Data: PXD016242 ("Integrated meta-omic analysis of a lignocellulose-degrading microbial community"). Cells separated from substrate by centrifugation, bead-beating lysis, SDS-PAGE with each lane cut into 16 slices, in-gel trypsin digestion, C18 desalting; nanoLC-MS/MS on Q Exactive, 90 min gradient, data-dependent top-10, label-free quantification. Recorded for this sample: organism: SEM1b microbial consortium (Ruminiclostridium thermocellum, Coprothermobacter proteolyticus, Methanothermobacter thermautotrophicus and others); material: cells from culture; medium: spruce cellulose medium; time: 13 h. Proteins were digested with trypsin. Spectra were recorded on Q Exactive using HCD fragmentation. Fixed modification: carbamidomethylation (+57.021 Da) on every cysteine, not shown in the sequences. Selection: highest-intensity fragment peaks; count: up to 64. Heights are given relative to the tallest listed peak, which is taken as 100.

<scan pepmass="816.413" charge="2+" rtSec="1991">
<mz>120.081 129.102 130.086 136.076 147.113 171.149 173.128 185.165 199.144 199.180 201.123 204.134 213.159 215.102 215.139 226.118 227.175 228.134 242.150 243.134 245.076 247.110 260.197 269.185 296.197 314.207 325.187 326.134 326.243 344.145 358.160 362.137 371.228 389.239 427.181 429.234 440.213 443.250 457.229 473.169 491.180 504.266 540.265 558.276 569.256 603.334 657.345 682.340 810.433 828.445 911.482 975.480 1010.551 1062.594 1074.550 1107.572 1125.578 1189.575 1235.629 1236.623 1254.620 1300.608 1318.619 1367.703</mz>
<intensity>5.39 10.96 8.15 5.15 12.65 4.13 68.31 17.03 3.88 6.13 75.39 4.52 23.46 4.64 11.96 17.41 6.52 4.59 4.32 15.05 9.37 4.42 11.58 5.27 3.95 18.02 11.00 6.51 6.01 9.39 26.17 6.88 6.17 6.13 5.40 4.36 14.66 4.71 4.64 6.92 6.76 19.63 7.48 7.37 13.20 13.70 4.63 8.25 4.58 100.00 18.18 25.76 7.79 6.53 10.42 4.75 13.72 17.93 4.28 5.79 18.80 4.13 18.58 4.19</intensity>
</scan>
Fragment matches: 147.113 is y1, 260.197 is y2, 389.239 is y3, 504.266 is y4, 603.334 is y5, 828.445 is y7, 975.480 is y8, 1074.550 is y9, 1189.575 is y10, 1318.619 is y11, 201.123 is b2, 314.207 is b3, 443.250 is b4, 558.276 is b5, 657.345 is b6, 129.102 is y1-18, 130.086 is y1-17, 371.228 is y3-18, 810.433 is y7-18, 911.482 is y8-64, 1010.551 is y9-64, 1125.578 is y10-64, 1254.620 is y11-64, 1300.608 is y11-18, 1367.703 is y12-64, 296.197 is b3-18, 540.265 is b5-18, 173.128 is a2, 199.180 is int LI-28, 215.102 is int DV, 215.139 is int IE-28, 226.118 is int PQ, 227.175 is int LI, 228.134 is int QV, 243.134 is int IE, 245.076 is int ED, 247.110 is int VM(+15.99), 325.187 is int PQV, 326.134 is int EDV-18, 344.145 is int EDV, 358.160 is int IED, 362.137 is int DVM(+15.99), 440.213 is int PQVD, 457.229 is int IEDV, 491.180 is int EDVM(+15.99), 569.256 is int PQVDE, 682.340 is int PQVDEL
Proposed peptide: SLIEDVM(+15.99)PQVDELK [near certain, 99%]
Cleavages seen: 11 of 13
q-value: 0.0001
Neutral mass: 1630.811 Da